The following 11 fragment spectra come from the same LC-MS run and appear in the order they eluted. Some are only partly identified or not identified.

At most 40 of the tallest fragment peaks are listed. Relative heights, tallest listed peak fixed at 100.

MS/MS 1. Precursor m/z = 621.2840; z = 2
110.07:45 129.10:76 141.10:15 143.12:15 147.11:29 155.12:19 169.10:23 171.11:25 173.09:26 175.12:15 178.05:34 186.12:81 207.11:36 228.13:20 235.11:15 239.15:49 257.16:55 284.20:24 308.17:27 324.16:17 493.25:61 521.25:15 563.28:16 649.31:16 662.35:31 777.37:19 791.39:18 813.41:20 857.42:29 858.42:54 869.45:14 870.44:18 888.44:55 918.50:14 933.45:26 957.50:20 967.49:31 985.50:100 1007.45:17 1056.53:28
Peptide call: SFTEQQAQM(+15.99)R
Est. probability: 0.90
Close rivals: n/a
PTMs: oxidation on M9 | Molecular formula: C50H80N16O19S | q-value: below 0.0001
Interpreted peaks: {"a2": 207.11, "y6": 777.37, "y8": 1007.45, "y5": 649.31, "b2": 235.11, "y1": 175.12, "y4": 521.25}

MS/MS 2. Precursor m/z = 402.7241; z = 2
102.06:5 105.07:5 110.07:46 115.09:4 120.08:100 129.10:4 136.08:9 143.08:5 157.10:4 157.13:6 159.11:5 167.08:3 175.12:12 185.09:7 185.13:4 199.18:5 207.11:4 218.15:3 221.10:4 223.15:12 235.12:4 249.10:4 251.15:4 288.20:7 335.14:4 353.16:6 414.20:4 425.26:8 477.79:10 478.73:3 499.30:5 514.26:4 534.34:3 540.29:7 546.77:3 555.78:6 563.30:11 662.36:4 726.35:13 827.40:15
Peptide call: AAVGAM(+15.99)LR
Est. probability: 0.90
Close rivals: n/a
PTMs: oxidation on M6 | Molecular formula: C33H61N11O10S | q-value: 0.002
Interpreted peaks: {"y1": 175.12, "y5": 563.30, "y2": 288.20, "b2": 143.08, "y5-CH4SO": 499.30, "a2": 115.09, "y6": 662.36}
Likely also present: FSQHPSVTGEDHIR, 4+, precursor 403.20. Ions: y3 425.26, y4 540.29, y6 726.35, y7 827.40

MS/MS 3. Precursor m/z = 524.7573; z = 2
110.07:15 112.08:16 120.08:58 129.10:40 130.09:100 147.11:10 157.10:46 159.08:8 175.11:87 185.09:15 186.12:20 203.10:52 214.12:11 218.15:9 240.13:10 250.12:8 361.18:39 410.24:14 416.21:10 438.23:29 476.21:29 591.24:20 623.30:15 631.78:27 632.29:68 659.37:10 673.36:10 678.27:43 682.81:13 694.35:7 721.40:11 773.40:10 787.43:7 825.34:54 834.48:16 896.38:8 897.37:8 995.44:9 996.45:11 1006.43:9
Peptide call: NM(+15.99)QAALGEAK
Est. probability: 0.90
Close rivals: n/a
PTMs: oxidation on M2 | Molecular formula: C42H73N13O16S | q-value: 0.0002
Interpreted peaks: {"y1-NH3": 130.09, "y1-H2O": 129.10, "y7": 659.37, "y1": 147.11, "y2": 218.15, "y8": 787.43}

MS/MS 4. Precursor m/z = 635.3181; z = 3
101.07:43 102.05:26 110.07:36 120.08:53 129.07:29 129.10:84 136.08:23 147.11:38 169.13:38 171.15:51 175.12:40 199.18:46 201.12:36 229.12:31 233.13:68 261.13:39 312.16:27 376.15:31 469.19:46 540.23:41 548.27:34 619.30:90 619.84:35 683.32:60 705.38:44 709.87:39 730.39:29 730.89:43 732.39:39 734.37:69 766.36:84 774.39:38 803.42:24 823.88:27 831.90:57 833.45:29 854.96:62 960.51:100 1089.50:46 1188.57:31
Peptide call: GHNVFQPYQVNAALM(+15.99)AK
Est. probability: 0.60
Close rivals: n/a
Interpreted peaks: {"y1-H2O": 129.10, "b6": 683.32, "immonium F": 120.08, "immonium Q": 101.07, "y1": 147.11, "y2-NH3": 201.12, "immonium H": 110.07, "y8": 833.45, "immonium Y": 136.08}
Likely also present: M(+15.99)LDPM(+15.99)VVGEEHYEVAR, 3+, precursor 636.29. Ions: y1 175.12, b2 261.13, b3 376.15, y6 774.39, y9 1089.50, y10 1188.57

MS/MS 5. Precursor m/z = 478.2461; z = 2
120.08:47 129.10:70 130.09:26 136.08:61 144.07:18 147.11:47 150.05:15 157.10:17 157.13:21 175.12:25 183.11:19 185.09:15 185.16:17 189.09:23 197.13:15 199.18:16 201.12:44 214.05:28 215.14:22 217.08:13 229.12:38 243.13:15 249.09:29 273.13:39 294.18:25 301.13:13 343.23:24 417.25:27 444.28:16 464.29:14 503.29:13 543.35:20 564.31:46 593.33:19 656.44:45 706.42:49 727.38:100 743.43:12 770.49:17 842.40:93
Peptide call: IDYFLER
Est. probability: 0.99
Close rivals: n/a
PTMs: none | Molecular formula: C45H66N10O13 | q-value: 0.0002
Interpreted peaks: {"y5": 727.38, "y6": 842.40, "immonium Y": 136.08, "immonium F": 120.08, "y4": 564.31, "a2": 201.12, "b2": 229.12, "y3": 417.25, "y1": 175.12}
Likely also present: NWLVTPVK, 2+, precursor 478.78. Ions: y1 147.11, b2 301.13, y3 343.23, y4 444.28, y5 543.35, y6 656.44

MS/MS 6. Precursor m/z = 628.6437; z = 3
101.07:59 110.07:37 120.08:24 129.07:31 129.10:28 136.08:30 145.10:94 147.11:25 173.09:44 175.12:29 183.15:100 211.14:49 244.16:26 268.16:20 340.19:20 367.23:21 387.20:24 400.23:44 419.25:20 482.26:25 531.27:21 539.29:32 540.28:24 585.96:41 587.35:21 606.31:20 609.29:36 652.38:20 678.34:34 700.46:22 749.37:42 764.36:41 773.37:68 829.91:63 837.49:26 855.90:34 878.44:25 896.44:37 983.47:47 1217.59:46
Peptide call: GAPLEQAPHSFAFMPQR
Est. probability: 0.99
Close rivals: n/a
PTMs: none | Molecular formula: C85H126N24O23S | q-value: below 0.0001
Interpreted peaks: {"internal PL-CO": 183.15, "y13²⁺": 773.37, "y14²⁺": 829.91, "a2": 101.07, "internal PL": 211.14, "y8": 983.47, "y10": 1217.59, "y3": 400.23, "y6": 749.37, "y15³⁺": 585.96, "y13-H2O²⁺": 764.36, "immonium H": 110.07, "y7": 896.44, "y10²⁺": 609.29, "y5": 678.34, "b2": 129.07, "y1": 175.12, "y15²⁺": 878.44, "immonium F": 120.08, "y4": 531.27, "internal PLE": 340.19}

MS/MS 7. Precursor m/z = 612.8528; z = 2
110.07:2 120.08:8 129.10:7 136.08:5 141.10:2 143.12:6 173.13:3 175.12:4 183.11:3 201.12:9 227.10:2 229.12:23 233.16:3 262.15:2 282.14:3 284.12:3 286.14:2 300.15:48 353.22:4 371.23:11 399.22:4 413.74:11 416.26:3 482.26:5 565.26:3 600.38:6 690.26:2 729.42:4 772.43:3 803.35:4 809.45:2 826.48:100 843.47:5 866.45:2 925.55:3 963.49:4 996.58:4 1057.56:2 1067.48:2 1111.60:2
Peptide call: LDAVPEAIAVAR
Est. probability: 0.99
Close rivals: n/a
PTMs: none | Molecular formula: C54H93N15O17 | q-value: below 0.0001
Interpreted peaks: {"y8": 826.48, "b3": 300.15, "b2": 229.12, "a4": 371.23, "y8²⁺": 413.74, "a2": 201.12, "y6": 600.38, "internal PEAIA": 482.26, "b4": 399.22, "y1": 175.12, "y7": 729.42, "y10": 996.58, "b3-H2O": 282.14, "y9": 925.55, "y4": 416.26, "internal PE": 227.10, "internal DAV": 286.14, "y11": 1111.60}

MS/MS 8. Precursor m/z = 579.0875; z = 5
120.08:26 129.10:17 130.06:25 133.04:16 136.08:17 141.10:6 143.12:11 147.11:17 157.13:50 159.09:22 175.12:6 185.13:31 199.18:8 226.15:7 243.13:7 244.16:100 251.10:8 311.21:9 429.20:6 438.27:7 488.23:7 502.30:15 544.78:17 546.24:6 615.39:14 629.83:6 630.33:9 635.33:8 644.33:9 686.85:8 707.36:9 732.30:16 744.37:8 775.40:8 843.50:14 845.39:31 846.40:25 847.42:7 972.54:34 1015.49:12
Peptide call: APGLVGAAIDHPSTWC(+57.02)GIIADGHHVDPK
Est. probability: 0.90
Close rivals: n/a
PTMs: carbamidomethylation on C16 | Molecular formula: C128H195N37O38S | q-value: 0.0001
Interpreted peaks: {"y2": 244.16, "immonium W": 159.09, "y10²⁺": 544.78, "y1": 147.11, "y1-H2O": 129.10, "immonium C(cam)": 133.04, "b14²⁺": 644.33, "b14-H2O²⁺": 635.33, "b5": 438.27, "y9²⁺": 488.23, "y2-H2O": 226.15, "a2": 141.10, "y12²⁺": 629.83}
Likely also present: AIEDLIAQGVK, 2+, precursor 578.83. Ions: b2 185.13, b4 429.20, y5 502.30, y8 843.50, y9 972.54

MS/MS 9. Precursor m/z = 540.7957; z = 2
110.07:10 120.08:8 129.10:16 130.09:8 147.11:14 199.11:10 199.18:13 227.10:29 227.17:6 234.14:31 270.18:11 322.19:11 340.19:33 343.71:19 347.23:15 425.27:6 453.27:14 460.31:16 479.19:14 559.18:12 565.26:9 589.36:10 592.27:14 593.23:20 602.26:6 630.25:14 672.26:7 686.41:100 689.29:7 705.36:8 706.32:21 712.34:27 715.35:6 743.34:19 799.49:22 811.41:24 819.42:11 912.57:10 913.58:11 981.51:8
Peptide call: VGIVFQDFR
Est. probability: 0.99
Close rivals: n/a
PTMs: none | Molecular formula: C51H77N13O13 | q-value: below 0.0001
Interpreted peaks: {"y5": 712.34, "y6": 811.41, "a2": 129.10, "y2": 322.19, "b3": 270.18, "y8": 981.51, "immonium F": 120.08}
Likely also present: NPDEHIILPEIISK, 3+, precursor 539.97. Ions: y1 147.11, y2 234.14, y3 347.23, y4 460.31, b5 593.23, y6 686.41, b6 706.32, y7 799.49, y8 912.57

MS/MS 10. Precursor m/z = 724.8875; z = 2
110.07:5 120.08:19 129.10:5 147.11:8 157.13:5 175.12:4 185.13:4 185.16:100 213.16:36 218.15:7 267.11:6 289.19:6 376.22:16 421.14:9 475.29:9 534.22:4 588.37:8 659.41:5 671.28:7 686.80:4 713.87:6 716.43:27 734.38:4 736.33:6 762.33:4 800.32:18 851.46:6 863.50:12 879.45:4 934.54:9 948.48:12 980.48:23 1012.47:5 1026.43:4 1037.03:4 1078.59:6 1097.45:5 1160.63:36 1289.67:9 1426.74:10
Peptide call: ALDAGGLYVIATER
Est. probability: 0.70
Close rivals: n/a
Interpreted peaks: {"y7": 851.46, "y10": 1078.59, "a2": 157.13, "b2": 185.13, "y1": 175.12}
Likely also present: VLSDM(+15.99)AIHEPEAFGALVSAAK, 3+, precursor 724.70. Ions: y1 147.11, b2 213.16, y2 218.15, y3 289.19, y4 376.22, y5 475.29, y6 588.37, y7 659.41, y8 716.43, y9 863.50, y10 934.54, b9 1012.47, y12 1160.63, y13 1289.67, y14 1426.74

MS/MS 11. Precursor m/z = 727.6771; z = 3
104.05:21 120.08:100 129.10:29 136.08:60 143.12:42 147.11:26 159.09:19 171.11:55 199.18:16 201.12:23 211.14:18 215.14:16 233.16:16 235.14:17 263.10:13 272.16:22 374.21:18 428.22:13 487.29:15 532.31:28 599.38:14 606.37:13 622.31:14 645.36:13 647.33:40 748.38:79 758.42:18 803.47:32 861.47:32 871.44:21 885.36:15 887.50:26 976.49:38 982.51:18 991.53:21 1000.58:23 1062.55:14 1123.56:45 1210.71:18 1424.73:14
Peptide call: YVEGGSYEYAAGMGFPELIK
Est. probability: 0.90
Close rivals: n/a
PTMs: none | Molecular formula: C101H145N21O31S | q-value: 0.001
Interpreted peaks: {"immonium F": 120.08, "immonium Y": 136.08, "y7": 803.47, "y1-H2O": 129.10, "y1": 147.11, "y9": 991.53, "immonium M": 104.05, "a2": 235.14, "b8": 885.36, "y5": 599.38}

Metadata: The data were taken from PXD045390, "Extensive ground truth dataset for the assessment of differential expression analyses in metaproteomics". The sample was digested using trypsin. Instrument: Orbitrap Exploris 480, HCD.